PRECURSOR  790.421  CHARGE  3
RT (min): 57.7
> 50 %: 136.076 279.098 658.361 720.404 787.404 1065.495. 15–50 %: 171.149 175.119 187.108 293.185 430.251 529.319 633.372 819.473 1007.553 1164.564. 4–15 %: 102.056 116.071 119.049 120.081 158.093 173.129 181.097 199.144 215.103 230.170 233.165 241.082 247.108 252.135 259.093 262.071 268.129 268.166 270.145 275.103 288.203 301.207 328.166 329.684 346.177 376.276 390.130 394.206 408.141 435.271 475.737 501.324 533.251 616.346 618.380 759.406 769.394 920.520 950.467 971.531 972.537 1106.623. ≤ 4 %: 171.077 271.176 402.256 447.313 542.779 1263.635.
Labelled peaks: 175.119 [y1], 288.203 [y2], 435.271 [y3], 633.372 [y5], 720.404 [y6], 819.473 [y7], 920.520 [y8], 1007.553 [y9], 1106.623 [y10], 301.207 [b1], 430.251 [b2], 529.319 [b3], 658.361 [b4], 787.404 [b5], 950.467 [b6], 1065.495 [b7], 1164.564 [b8], 1263.635 [b9], 158.093 [y1-NH3], 271.176 [y2-NH3], 616.346 [y5-NH3], 769.394 [b5-H2O], 402.256 [a2], 501.324 [a3], 759.406 [a5], 171.149 [int(VV-CO)], 187.108 [int(VS)], 199.144 [int(VV)], 215.103 [int(DV)], 241.082 [int(EE-H2O)], 259.093 [int(EE)], 279.098 [int(YD)], 328.166 [int(PTF-H2O)], 346.177 [int(PTF)], 390.130 [int(EYD-H2O)], 408.141 [int(EYD)], 102.056 [immonium E], 120.081 [immonium F], 136.076 [immonium Y], 230.170 [whole tag]
Hits: {"[TMT6plex]-AEVEEYDVVVSTVSPTFIR": "near certain"}
Modifications: a TMT 6/10/11-plex tag on the N-terminus | Chemical formula: C104[13C]4H170N23[15N]O35 | Theoretical neutral mass: 2368.2365 Da | Intensity explained: 85% | Bond coverage: 17 of 18 | Protein: Dehydrogenase/reductase SDR family member 7C (Dhrs7c, Q8CHS7) | Protein positions: 207-225 | Species: Mus musculus | Residues whose order the peaks leave open: P15-T16

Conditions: The sample derives from Mus musculus. Conditions of this sample: strain: C57BL/6 background; material: tibialis anterior muscle; health: mixed: healthy and Duchenne muscular dystrophy models; multiplexed genotypes: wild type, mdx, mdx52 (3 mice each); fraction: IEF fraction 18. Digestion: trypsin. Mass spectrometer: Q Exactive. Fragmentation method: HCD.